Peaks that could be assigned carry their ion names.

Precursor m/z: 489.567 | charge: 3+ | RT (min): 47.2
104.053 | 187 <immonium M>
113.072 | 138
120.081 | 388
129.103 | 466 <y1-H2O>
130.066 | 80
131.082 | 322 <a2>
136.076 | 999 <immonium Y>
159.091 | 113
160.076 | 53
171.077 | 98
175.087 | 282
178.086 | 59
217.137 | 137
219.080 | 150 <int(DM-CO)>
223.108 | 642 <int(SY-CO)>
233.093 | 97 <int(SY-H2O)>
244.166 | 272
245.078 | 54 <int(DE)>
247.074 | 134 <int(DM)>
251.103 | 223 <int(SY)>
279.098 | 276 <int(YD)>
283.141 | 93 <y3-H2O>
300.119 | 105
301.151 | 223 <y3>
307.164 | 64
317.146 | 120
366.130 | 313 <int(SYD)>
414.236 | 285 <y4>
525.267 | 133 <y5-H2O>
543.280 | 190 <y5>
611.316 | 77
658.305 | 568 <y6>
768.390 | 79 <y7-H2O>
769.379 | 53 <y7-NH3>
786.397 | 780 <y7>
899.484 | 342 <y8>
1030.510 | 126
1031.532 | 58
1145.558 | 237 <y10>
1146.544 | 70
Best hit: ASYDMIKDELN[-17.0265]GK
Match probability: 0.75
Lower-ranked matches: something else 0.25

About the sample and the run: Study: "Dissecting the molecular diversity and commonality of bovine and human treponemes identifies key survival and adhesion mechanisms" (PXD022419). Recorded for this sample: material: cell pellet. Enzyme: trypsin. MS/MS acquired on Q Exactive.